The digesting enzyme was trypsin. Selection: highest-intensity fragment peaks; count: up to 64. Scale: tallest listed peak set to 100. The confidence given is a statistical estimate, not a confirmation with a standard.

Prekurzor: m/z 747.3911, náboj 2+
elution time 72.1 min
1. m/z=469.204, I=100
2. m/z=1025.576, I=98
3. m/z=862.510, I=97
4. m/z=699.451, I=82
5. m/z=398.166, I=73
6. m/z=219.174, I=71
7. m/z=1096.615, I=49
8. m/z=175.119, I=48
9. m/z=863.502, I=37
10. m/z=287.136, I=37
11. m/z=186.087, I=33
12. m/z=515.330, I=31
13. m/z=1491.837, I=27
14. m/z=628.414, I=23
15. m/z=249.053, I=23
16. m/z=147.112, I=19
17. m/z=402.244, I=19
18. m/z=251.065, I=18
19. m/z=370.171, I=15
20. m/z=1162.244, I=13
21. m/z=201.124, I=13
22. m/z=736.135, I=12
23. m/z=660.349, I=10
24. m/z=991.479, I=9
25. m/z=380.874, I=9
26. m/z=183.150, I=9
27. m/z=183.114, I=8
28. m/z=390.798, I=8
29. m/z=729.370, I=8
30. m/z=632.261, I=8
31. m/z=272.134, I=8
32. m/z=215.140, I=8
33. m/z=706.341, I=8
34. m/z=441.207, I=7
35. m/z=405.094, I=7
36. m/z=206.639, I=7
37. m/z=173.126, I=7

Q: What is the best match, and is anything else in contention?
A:
  [Gln->pyro-Glu]-QTGQAYYAILLNR (prob. 99%)

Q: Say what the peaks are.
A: y(1) (175.119) | internal-GQ (186.087) | y(2)-17 (272.134) | internal-TGQ (287.136) | a(4) (370.171) | b(4) (398.166) | y(3) (402.244) | a(5) (441.207) | b(5) (469.204) | y(4) (515.330) | y(5) (628.414) | b(6) (632.261) | y(6) (699.451) | y(7) (862.510) | y(8) (1025.576) | y(9) (1096.615)

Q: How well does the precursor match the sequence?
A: The error is +0.1 ppm relative to the theoretical m/z of 747.3910.